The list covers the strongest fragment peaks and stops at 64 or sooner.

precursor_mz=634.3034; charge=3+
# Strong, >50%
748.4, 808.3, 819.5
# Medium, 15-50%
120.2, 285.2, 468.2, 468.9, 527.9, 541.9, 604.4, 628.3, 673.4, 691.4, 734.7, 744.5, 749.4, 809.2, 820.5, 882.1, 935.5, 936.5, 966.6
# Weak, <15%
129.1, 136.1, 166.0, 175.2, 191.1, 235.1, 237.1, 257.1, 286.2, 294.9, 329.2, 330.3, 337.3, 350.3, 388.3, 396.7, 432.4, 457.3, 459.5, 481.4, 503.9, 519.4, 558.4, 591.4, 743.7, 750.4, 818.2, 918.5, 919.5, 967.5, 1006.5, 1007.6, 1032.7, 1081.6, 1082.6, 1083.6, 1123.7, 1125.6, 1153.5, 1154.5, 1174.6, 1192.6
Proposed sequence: RKGTDDFDFAGSFQGPR
Confidence: almost certain
Competing matches: -
Mods: none
Formula: C83H121N25O27
Precursor error: +1.0 ppm
Bonds covered: 12 of 16
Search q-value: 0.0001
From protein: CCAAT/enhancer-binding protein zeta (CEBPZ, Q03701)
Organism: Homo sapiens
Precursor neutral mass: 1899.888 Da
Order taken from the database: R1-K2, G3-D5, G15-P16
Identified fragments:
120.2: F immonium
129.1: a1
175.2: y1
285.2: b2
329.2: y3
337.3: b6++
457.3: y4
459.5: b8-H2O++
468.2: b8++
558.4: b5
604.4: y5
673.4: b6
691.4: y6
748.4: y7
749.4: y7 isotope
819.5: y8
918.5: b8-NH3
935.5: b8
936.5: b8 isotope
966.6: y9
967.5: y9 isotope
1081.6: y10
1082.6: b9
1083.6: b9 isotope
1153.5: b10
1154.5: b10 isotope
1192.6: b11-H2O

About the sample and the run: Origin (species): Homo sapiens. Cleavage enzyme: trypsin. These are HCD spectra acquired on Orbitrap Fusion. Low-resolution MS/MS; allow 0.5 m/z on fragment masses.